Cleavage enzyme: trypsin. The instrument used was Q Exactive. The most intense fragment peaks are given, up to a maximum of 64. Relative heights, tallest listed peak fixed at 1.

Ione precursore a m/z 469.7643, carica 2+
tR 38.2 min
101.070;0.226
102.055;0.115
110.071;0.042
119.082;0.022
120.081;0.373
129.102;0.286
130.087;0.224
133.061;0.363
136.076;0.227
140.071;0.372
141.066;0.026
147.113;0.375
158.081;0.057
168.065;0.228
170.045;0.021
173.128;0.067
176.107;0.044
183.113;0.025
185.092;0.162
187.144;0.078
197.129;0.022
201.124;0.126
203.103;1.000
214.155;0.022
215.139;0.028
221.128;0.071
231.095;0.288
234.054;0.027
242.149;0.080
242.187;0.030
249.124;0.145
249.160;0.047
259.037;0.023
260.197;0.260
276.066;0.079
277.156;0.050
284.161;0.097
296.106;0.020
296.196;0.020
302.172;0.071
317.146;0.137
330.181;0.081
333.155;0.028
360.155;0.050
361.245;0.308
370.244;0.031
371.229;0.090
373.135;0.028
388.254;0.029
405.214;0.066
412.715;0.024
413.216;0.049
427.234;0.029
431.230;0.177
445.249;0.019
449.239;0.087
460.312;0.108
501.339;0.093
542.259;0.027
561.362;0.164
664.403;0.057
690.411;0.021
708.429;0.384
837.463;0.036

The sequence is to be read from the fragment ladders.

The precursor's neutral mass is 937.514 Da, given m/z 469.7643 and charge 2+.

Here is the y series, read from the C-terminus and starting from water plus a proton (19.018):
y1 147.113: +128.095 = K
y2 260.197: +113.084 = L/I
y3 361.245: +101.048 = T
y4 460.312: +99.067 = V
y5 561.362: +101.050 = T
y6 708.429: +147.067 = F
From the last y ion to the whole peptide (MH+): 230.09 = a gap that could be E + T, or M + V

Result: <gap 230.09>FTVTLK, incomplete where a mass is shown. I and L are not distinguished.

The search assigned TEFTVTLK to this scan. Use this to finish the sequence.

- TE: calculated 230.090, observed 230.09
Whole peptide: calculated 937.512 Da, measured 937.514.

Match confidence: very high
Annotated peaks: 102.055 (immonium E), 120.081 (immonium F), 129.102 (y1-H2O), 130.087 (y1-NH3), 147.113 (y1), 173.128 (internal TV-CO), 183.113 (internal TV-H2O), 187.144 (internal TL-CO), 197.129 (internal TL-H2O), 201.124 (internal TV), 203.103 (a2), 215.139 (internal TL), 221.128 (internal FT-CO), 231.095 (b2), 242.187 (y2-H2O), 249.124 (internal FT), 260.197 (y2), 284.161 (internal TVT-H2O), 302.172 (internal TVT), 360.155 (b3-H2O), 361.245 (y3), 449.239 (internal FTVT), 460.312 (y4), 561.362 (y5), 708.429 (y6)